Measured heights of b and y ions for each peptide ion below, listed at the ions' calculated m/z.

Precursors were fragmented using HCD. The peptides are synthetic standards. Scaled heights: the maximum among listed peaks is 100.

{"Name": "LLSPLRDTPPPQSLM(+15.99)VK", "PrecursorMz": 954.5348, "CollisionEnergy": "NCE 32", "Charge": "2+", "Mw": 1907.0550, "peak_list": {"1662.888": [11, "b15"], "1515.853": [30, "b14"], "1402.769": [19, "b13"], "1384.725": [16, "y12"], "1315.737": [45, "b12"], "1090.625": [13, "b10"], "1012.550": [35, "y9"], "915.497": [11, "y8"], "896.520": [100, "b8"], "841.451": [16, "y15^2"], "818.444": [10, "y7"], "797.935": [16, "y14^2"], "795.472": [33, "b7"], "701.888": [49, "b13^2"], "692.866": [49, "y12^2"], "680.445": [9, "b6"], "658.372": [24, "b12^2"], "545.816": [25, "b10^2"], "506.301": [16, "y4"], "393.217": [44, "y3"], "314.207": [9, "b3"], "246.181": [43, "y2"], "227.175": [24, "b2"], "147.113": [31, "y1"]}}

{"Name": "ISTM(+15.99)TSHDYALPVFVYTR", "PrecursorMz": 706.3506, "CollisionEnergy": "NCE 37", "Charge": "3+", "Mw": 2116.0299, "peak_list": {"1343.699": [5, "y11"], "1236.557": [6, "b11"], "1228.672": [6, "y10"], "1123.472": [25, "b10"], "1065.609": [6, "y9"], "1052.435": [12, "b9"], "994.572": [6, "y8"], "889.372": [10, "b8"], "881.488": [100, "y7"], "784.435": [26, "y6"], "774.345": [3, "b7"], "685.367": [74, "y5"], "538.298": [19, "y4"], "526.721": [1, "b9^2"], "445.190": [3, "b8^2"], "441.248": [5, "y7^2"], "439.230": [14, "y3"], "276.167": [4, "y2"], "201.123": [5, "b2"], "175.119": [13, "y1"]}}

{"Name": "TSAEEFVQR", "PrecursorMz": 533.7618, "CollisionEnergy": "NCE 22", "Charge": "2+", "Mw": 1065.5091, "peak_list": {"965.469": [13, "y8"], "892.405": [3, "b8"], "878.437": [100, "y7"], "807.400": [56, "y6"], "764.346": [4, "b7"], "678.357": [61, "y5"], "665.278": [5, "b6"], "549.314": [45, "y4"], "518.209": [10, "b5"], "483.238": [12, "y8^2"], "439.722": [24, "y7^2"], "404.203": [4, "y6^2"], "402.246": [20, "y3"], "389.167": [18, "b4"], "339.682": [1, "y5^2"], "303.178": [18, "y2"], "260.124": [10, "b3"], "189.087": [50, "b2"], "175.119": [12, "y1"]}}

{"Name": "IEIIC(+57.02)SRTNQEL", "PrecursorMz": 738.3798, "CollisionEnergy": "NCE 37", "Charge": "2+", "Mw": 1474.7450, "peak_list": {"1362.668": [7, "y11"], "1344.658": [2, "b11"], "1233.626": [23, "y10"], "1215.615": [3, "b10"], "1120.542": [41, "y9"], "1087.556": [4, "b9"], "1007.457": [56, "y8"], "872.466": [2, "b7"], "847.427": [15, "y7"], "760.395": [4, "y6"], "469.302": [1, "b4"], "356.218": [15, "b3"], "261.145": [1, "y2"], "243.134": [100, "b2"], "132.102": [4, "y1"]}}

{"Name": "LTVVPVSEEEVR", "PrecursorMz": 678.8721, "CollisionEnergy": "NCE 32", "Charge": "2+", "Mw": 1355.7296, "peak_list": {"1142.605": [5, "y10"], "1043.537": [8, "y9"], "944.468": [100, "y8"], "847.416": [8, "y7"], "748.347": [15, "y6"], "661.315": [4, "y5"], "532.273": [5, "y4"], "522.272": [1, "y9^2"], "472.738": [15, "y8^2"], "413.276": [7, "b4"], "403.230": [2, "y3"], "314.207": [24, "b3"], "274.187": [10, "y2"], "215.139": [22, "b2"], "175.119": [10, "y1"]}}

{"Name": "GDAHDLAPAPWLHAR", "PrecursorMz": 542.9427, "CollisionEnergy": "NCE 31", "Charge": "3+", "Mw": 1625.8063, "peak_list": {"947.521": [12, "y8"], "850.468": [16, "y7"], "848.390": [35, "b9"], "779.431": [90, "y6"], "682.378": [47, "y5"], "680.300": [93, "b7"], "609.263": [21, "b6"], "496.299": [63, "y4"], "496.179": [16, "b5"], "473.225": [9, "b10^2"], "424.698": [6, "b9^2"], "390.219": [100, "y6^2"], "389.180": [31, "b8^2"], "383.215": [40, "y3"], "341.693": [5, "y5^2"], "248.653": [8, "y4^2"], "246.156": [8, "y2"], "175.119": [23, "y1"]}}

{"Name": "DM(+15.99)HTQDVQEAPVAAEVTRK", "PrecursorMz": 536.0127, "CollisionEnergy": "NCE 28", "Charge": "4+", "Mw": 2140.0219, "peak_list": {"1041.605": [5, "y10"], "971.389": [2, "b8"], "970.568": [24, "y9"], "873.515": [8, "y8"], "843.330": [27, "b7"], "774.447": [32, "y7"], "756.904": [4, "y14^2"], "744.262": [74, "b6"], "703.410": [20, "y6"], "699.391": [7, "y13^2"], "649.857": [66, "y12^2"], "632.373": [15, "y5"], "629.235": [11, "b5"], "586.238": [2, "b10^2"], "585.828": [65, "y11^2"], "550.719": [9, "b9^2"], "521.306": [46, "y10^2"], "503.330": [9, "y4"], "501.176": [5, "b4"], "486.198": [8, "b8^2"], "485.788": [100, "y9^2"], "466.596": [1, "y13^3"], "437.261": [4, "y8^2"], "433.574": [4, "y12^3"], "422.169": [10, "b7^2"], "404.262": [5, "y3"], "387.727": [9, "y7^2"], "372.634": [33, "b6^2"], "352.208": [4, "y6^2"], "347.873": [1, "y10^3"], "324.194": [9, "y9^3"], "316.690": [2, "y5^2"], "315.121": [4, "b5^2"], "303.214": [2, "y2"], "235.141": [7, "y6^3"], "147.113": [2, "y1"]}}

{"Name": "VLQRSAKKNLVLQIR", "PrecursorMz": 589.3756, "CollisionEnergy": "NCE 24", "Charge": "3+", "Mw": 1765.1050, "peak_list": {"855.541": [42, "y7"], "796.504": [11, "b14^2"], "783.484": [28, "b7"], "777.484": [13, "y13^2"], "741.498": [19, "y6"], "675.933": [17, "b12^2"], "628.414": [53, "y5"], "619.391": [62, "b11^2"], "569.856": [79, "b10^2"], "529.346": [45, "y4"], "513.314": [30, "b9^2"], "492.322": [52, "y8^2"], "456.293": [100, "b8^2"], "175.119": [29, "y1"]}}

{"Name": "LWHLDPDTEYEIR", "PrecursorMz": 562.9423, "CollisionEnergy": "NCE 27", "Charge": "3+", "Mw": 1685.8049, "peak_list": {"1399.616": [1, "b11"], "1270.574": [1, "b10"], "1250.590": [1, "y10"], "1137.506": [1, "y9"], "1107.510": [6, "b9"], "1022.479": [1, "y8"], "978.468": [6, "b8"], "925.426": [3, "y7"], "877.420": [14, "b7"], "810.399": [17, "y6"], "787.368": [1, "y12^2"], "762.393": [1, "b6"], "709.352": [28, "y5"], "700.312": [1, "b11^2"], "694.328": [1, "y11^2"], "665.341": [40, "b5"], "635.791": [1, "b10^2"], "580.309": [100, "y4"], "569.257": [1, "y9^2"], "554.259": [6, "b9^2"], "550.314": [7, "b4"], "511.743": [12, "y8^2"], "489.738": [19, "b8^2"], "463.217": [1, "y7^2"], "439.214": [16, "b7^2"], "437.230": [18, "b3"], "417.246": [33, "y3"], "405.703": [6, "y6^2"], "381.700": [4, "b6^2"], "355.179": [1, "y5^2"], "333.174": [6, "b5^2"], "300.171": [5, "b2"], "290.658": [15, "y4^2"], "288.203": [31, "y2"], "209.126": [1, "y3^2"], "175.119": [11, "y1"]}}

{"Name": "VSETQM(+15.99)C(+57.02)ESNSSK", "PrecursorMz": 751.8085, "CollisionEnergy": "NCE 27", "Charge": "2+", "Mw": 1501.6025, "peak_list": {"1403.541": [10, "y12"], "1316.509": [21, "y11"], "1187.467": [61, "y10"], "1182.440": [6, "b10"], "1086.419": [53, "y9"], "1068.397": [7, "b9"], "981.365": [6, "b8"], "958.360": [100, "y8"], "852.323": [4, "b7"], "811.325": [71, "y7"], "702.274": [52, "y12^2"], "692.292": [10, "b6"], "658.758": [28, "y11^2"], "651.294": [26, "y6"], "594.237": [70, "y10^2"], "545.257": [12, "b5"], "543.713": [21, "y9^2"], "522.252": [48, "y5"], "479.684": [5, "y8^2"], "435.220": [15, "y4"], "417.198": [18, "b4"], "321.177": [27, "y3"], "316.150": [9, "b3"], "234.145": [19, "y2"], "187.108": [25, "b2"], "147.113": [12, "y1"]}}

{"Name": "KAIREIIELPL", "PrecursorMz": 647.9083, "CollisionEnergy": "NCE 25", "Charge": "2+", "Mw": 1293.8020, "peak_list": {"1166.714": [1, "y10"], "1095.677": [1, "y9"], "1066.662": [46, "b9"], "982.593": [1, "y8"], "953.578": [9, "b8"], "824.535": [4, "b7"], "711.451": [2, "b6"], "598.367": [1, "b5"], "584.365": [1, "y5"], "582.361": [10, "b10^2"], "533.835": [31, "b9^2"], "477.293": [9, "b8^2"], "471.281": [1, "y4"], "469.325": [1, "b4"], "412.771": [1, "b7^2"], "356.229": [1, "b6^2"], "342.239": [8, "y3"], "313.223": [1, "b3"], "229.155": [100, "y2"], "200.139": [1, "b2"], "132.102": [1, "y1"]}}